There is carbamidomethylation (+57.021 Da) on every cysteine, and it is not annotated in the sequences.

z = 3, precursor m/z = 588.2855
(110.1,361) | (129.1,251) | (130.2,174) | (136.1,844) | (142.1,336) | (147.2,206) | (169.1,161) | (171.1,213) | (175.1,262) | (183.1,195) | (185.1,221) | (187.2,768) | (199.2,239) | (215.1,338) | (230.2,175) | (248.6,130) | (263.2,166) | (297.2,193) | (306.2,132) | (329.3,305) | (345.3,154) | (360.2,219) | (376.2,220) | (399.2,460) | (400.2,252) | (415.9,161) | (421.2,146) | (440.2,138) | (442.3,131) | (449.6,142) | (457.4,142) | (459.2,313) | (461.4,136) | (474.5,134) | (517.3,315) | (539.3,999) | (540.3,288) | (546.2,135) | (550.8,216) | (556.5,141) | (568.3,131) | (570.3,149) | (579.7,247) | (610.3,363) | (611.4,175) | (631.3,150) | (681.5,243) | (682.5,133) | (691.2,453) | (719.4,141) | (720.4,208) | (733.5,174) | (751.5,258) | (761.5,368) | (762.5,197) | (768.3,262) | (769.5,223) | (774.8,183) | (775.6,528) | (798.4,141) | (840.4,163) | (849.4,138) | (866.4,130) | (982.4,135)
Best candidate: ITPAHDFN[Deamidated]DYEVGKR
ID confidence: fairly confident
Next best: none close
Mods: deamidation on N8
Explained intensity: 34%
Bond coverage: 8 of 14
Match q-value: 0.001
Neutral mass: 1761.835 Da
Interpreted peaks: imm(H) (110.1), imm(Y) (136.1), y(1) (175.1), a(2) (187.2), b(2) (215.1), y(4)^2 (230.2), y(3) (360.2), y(4)-17 (442.3), b(8)^2 (449.6), y(4) (459.2), y(13)^3 (517.3), y(14)^3 (550.8), y(5)-18 (570.3), y(11)^2 (691.2), y(6)-18 (733.5), y(6) (751.5), y(13)^2 (774.8), y(7) (866.4)

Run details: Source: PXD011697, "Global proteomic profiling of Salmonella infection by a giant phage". The sample comes from Salmonella phage SPN3US. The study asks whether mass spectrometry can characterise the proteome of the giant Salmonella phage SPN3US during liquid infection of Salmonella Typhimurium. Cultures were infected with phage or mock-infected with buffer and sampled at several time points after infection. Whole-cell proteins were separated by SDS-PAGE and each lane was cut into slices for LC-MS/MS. Conditions of this sample: material: cells; medium: M9CA medium with glucose. Proteins were proteolysed with trypsin. Note that the instrument was Orbitrap Fusion Lumos. MS2 resolution: low (0.5 m/z tolerance).